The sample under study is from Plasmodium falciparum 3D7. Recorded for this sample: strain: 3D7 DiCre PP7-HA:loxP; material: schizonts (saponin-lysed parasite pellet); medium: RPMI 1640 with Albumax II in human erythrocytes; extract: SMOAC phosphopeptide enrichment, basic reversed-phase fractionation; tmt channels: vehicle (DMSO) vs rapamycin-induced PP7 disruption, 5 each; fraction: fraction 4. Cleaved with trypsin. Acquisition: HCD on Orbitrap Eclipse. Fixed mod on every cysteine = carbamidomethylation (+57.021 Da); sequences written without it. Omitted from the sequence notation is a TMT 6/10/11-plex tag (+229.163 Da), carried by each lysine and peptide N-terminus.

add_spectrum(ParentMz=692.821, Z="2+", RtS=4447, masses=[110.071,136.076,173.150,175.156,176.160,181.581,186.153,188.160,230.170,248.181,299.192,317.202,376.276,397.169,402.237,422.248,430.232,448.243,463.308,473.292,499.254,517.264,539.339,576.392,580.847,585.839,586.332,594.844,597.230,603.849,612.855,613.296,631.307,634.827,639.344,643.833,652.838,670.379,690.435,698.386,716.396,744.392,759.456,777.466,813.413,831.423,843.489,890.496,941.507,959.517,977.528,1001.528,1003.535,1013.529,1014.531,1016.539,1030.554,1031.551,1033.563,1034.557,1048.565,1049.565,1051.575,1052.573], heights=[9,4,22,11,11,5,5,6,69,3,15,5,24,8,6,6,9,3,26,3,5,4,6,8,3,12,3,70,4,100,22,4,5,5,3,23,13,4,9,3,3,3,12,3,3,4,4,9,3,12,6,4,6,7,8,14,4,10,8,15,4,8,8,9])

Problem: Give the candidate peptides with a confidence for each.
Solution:
1) S(+79.97)MS(+79.97)NISK	98%

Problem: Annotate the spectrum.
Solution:
230.170 → intact tag
376.276 → y_1
397.169 → b_1
430.232 → b_2-H3PO4
463.308 → y_2
576.392 → y_3
597.230 → b_3-H3PO4
643.833 → precursor-H3PO4^2
690.435 → y_4
759.456 → y_5-H3PO4
890.496 → y_6-H3PO4

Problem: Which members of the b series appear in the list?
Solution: b1.

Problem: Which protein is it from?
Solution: Copper-transporting ATPase (PF3D7_0904900, Q8I3A0), residues 1650 to 1656.

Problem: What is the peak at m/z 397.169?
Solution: For m/z 397.169, the assignment is b_1: the first residue (S), charge 1+.

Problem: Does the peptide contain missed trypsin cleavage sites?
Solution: No missed sites.